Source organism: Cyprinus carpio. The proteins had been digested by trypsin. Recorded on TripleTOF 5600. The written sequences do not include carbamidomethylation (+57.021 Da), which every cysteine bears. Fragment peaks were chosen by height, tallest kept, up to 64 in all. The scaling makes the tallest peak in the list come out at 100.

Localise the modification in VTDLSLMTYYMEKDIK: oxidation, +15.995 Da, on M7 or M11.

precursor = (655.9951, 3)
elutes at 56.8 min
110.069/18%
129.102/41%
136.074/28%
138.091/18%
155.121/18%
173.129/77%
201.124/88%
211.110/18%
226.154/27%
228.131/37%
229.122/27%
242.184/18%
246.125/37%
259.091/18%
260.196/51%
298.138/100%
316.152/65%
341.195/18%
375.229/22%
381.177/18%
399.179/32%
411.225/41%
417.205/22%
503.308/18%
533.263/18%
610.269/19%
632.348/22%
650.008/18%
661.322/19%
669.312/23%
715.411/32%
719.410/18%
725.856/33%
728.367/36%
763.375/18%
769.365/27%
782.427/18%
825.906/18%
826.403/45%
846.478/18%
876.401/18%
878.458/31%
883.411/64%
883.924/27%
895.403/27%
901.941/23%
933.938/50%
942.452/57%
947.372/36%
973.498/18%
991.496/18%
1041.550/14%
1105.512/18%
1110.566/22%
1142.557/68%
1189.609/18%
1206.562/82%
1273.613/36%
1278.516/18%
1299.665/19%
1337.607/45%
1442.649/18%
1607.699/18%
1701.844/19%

Agreement with y7 at 942.452, y8 at 1105.512 and y9 at 1206.562 is found for M11 but not for M7. With the modification at M11, the peptide reads VTDLSLMTYYM[+15.9949]EKDIK.

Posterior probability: 90%
Matched peaks: {"y2": 260.196, "y3": 375.229, "y7": 942.452, "y8": 1105.512, "y9": 1206.562, "y10": 1337.607, "y10²⁺": 669.312, "y11²⁺": 725.856, "y12²⁺": 769.365, "y13²⁺": 825.906, "y14²⁺": 883.411, "y15²⁺": 933.938, "b2": 201.124, "b3": 316.152, "y1-H2O": 129.102, "y2-H2O": 242.184, "y7-CH4SO": 878.458, "y10-CH4SO": 1273.613, "y14-CH4SO": 1701.844, "y15-CH4SO²⁺": 901.941, "b3-H2O": 298.138, "b4-H2O": 411.225, "a2": 173.129, "Y immonium": 136.074}